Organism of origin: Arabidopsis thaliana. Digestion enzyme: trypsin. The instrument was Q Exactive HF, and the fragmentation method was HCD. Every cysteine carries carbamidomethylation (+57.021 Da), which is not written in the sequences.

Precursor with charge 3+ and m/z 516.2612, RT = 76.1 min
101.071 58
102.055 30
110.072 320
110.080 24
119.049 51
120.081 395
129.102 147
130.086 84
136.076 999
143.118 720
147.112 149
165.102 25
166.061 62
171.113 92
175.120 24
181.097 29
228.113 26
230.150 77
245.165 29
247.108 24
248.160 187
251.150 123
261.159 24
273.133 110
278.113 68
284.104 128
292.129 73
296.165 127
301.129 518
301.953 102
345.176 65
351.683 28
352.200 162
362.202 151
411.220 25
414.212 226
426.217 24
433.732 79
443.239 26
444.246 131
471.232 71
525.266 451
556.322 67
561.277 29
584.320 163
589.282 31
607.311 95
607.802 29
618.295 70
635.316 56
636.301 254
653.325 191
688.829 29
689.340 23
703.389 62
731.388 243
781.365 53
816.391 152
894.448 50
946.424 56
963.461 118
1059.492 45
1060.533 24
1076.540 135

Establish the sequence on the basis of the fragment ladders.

For the precursor at m/z 516.2612 in charge state 3+, the neutral mass is 1545.762 Da.

Series: y; read from: C-terminus; start: water plus a proton (19.018):
y1 147.112: +128.094 = K
y2 248.160: +101.048 = T
y3 362.202: +114.042 = N
y4 525.266: +163.064 = Y
y5 653.325: +128.059 = Q
y6 816.391: +163.066 = Y
y7 963.461: +147.070 = F
y8 1076.540: +113.079 = L/I
Last y ion to MH+: 470.23 = a stretch of undetermined residues

b series from the N-terminal end, starting value H+ (1.007):
b2 171.113: +170.106 = perhaps A + V, or G + L/I (order unknown)
b4 471.232: +300.119 = perhaps H + Y, or N + W (order unknown)
b5 584.320: +113.088 = L/I
b6 731.388: +147.068 = F
b7 894.448: +163.060 = Y

Result: <170.106><300.119>LFYQYNTK, incomplete where a mass is shown. L = Leu or Ile.

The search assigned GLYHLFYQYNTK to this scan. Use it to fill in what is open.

170.106 = GL (calculated 170.106)
300.119 = YH (calculated 300.122)
The whole peptide comes to 1545.762 Da, against 1545.762 measured.

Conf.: 0.99
Labelled peaks: 147.112 = y1 | 248.160 = y2 | 362.202 = y3 | 525.266 = y4 | 653.325 = y5 | 816.391 = y6 | 963.461 = y7 | 1076.540 = y8 | 607.311 = y9(2+) | 688.829 = y10(2+) | 171.113 = b2 | 471.232 = b4 | 584.320 = b5 | 731.388 = b6 | 894.448 = b7 | 129.102 = y1-H2O | 130.086 = y1-NH3 | 230.150 = y2-H2O | 345.176 = y3-NH3 | 635.316 = y5-H2O | 636.301 = y5-NH3 | 946.424 = y7-NH3 | 143.118 = a2 | 443.239 = a4 | 556.322 = a5 | 703.389 = a6 | 251.150 = internal HL | 261.159 = internal LF | 273.133 = internal YH-CO | 278.113 = internal YN | 292.129 = internal YQ | 301.129 = internal YH | 414.212 = internal LYH | 101.071 = immonium Q | 110.072 = immonium H | 120.081 = immonium F | 136.076 = immonium Y